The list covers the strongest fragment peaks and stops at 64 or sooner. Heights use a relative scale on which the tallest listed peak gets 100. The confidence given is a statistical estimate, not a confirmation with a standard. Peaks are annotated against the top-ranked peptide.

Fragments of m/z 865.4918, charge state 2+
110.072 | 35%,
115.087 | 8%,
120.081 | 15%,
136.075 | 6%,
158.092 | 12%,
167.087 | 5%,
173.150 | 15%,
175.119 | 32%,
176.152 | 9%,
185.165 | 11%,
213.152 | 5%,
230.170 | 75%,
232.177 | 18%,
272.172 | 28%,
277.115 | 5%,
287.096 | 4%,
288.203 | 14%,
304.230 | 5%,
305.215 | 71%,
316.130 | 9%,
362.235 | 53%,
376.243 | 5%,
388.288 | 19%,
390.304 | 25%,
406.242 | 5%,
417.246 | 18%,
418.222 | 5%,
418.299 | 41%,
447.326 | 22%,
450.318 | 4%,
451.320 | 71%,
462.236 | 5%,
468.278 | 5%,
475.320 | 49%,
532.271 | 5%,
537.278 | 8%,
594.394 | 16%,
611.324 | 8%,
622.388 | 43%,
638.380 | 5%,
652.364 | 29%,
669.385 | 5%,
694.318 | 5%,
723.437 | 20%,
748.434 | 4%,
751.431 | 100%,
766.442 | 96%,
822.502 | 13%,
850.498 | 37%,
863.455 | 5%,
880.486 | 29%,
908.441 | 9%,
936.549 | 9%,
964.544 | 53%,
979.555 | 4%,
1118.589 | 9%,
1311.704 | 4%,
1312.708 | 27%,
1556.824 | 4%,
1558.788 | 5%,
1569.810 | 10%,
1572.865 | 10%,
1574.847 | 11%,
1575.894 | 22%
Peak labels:
mz,ion
120.08,immonium F
305.22,intact tag
316.13,int. PW(diox)
362.24,b1
447.33,a2
451.32,y1
475.32,b2
594.39,a3
622.39,b3
652.36,y2-NH3
669.39,y2
723.44,a4
748.43,y3-H2O
751.43,b4
766.44,y3
822.50,a5
850.50,b5
863.46,y4-NH3
880.49,y4
936.55,a6
964.54,b6
979.56,y5
Peptide: (tmtpro)-GLFEVNPW(diox)K(tmtpro) [fairly confident]
Modifications: a TMTpro tag on the N-terminus, dioxidation on W8 and a TMTpro tag on K9
Explained intensity: 57%
Order not shown by the fragments: none

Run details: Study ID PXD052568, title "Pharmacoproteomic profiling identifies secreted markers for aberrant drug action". Organism: Homo sapiens. Sample conditions: strain: HepaRG. The digesting enzyme was trypsin.